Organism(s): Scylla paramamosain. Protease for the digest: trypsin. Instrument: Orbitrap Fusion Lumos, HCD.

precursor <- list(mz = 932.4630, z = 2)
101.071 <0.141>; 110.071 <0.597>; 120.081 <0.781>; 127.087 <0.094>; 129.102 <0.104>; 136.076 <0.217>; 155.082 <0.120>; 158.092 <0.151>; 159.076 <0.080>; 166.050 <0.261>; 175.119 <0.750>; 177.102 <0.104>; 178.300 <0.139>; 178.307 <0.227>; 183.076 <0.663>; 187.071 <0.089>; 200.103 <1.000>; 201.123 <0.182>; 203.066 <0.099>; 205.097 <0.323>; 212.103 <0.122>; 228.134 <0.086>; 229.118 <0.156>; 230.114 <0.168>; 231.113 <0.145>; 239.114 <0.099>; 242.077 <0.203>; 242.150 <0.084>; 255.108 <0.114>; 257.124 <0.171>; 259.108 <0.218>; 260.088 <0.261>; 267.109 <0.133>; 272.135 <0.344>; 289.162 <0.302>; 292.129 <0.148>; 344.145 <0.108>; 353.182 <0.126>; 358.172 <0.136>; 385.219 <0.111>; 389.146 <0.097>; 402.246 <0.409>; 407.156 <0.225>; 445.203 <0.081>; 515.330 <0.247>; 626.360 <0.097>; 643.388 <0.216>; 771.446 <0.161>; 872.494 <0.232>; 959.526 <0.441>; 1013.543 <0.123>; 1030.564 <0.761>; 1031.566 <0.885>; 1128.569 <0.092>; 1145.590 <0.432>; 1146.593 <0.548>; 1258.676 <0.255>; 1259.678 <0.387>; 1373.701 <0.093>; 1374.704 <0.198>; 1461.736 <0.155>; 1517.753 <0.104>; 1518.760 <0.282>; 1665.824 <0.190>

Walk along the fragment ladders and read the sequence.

The precursor at m/z 932.4630, charge 2+, has a neutral mass of 1862.911 Da.

y ions in order from the C-terminus, measured from water plus a proton (19.018):
y1 175.119: +156.101 = R
y2 289.162: +114.043 = N
y3 402.246: +113.084 = L/I
y4 515.330: +113.084 = L/I
y5 643.388: +128.058 = Q
y6 771.446: +128.058 = Q
y7 872.494: +101.048 = T
y8 959.526: +87.032 = S
y9 1030.564: +71.038 = A
y10 1145.590: +115.026 = D
y11 1258.676: +113.086 = L/I
y12 1373.701: +115.025 = D
y14 1517.753: +144.052 = a gap, perhaps G + S
Mass difference, last y ion to MH+: 346.17 = a stretch that the mass alone does not identify

Partial sequence: [346.17][144.052]DLDASTQQLLNR. L = Leu or Ile.

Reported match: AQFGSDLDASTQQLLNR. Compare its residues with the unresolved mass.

The gap of 346.17 is AQF, calculated 346.164.
The gap of 144.052 is GS, calculated 144.053.
The whole peptide comes to 1862.912 Da, against 1862.911 measured.

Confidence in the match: 0.99
Peak annotations:
mz,ion
200.103,b2
1031.566,y9+i
120.081,imm F
1030.564,y9
175.119,y1
183.076,b2-NH3
1146.593,y10+i
959.526,y8
1145.590,y10
402.246,y3
1259.678,y11+i
272.135,y2-NH3
205.097,int FG
289.162,y2
260.088,int GSD
1258.676,y11
515.330,y4
872.494,y7
407.156,int FGSD
643.388,y5
242.077,int GSD-H2O
201.123,int DL-CO
257.124,int QQ
230.114,int TQ
771.446,y6
229.118,int DL
158.092,y1-NH3
292.129,int FGS
101.071,imm Q
358.172,int TQQ
1013.543,y9-NH3
212.103,int TQ-H2O
385.219,y3-NH3
344.145,int DLD
177.102,int FG-CO
1517.753,y14
203.066,int SD
626.360,y5-NH3
1373.701,y12
1128.569,y10-NH3
187.071,int DA
228.134,int LN
242.150,int QL
445.203,int STQQ
159.076,int AS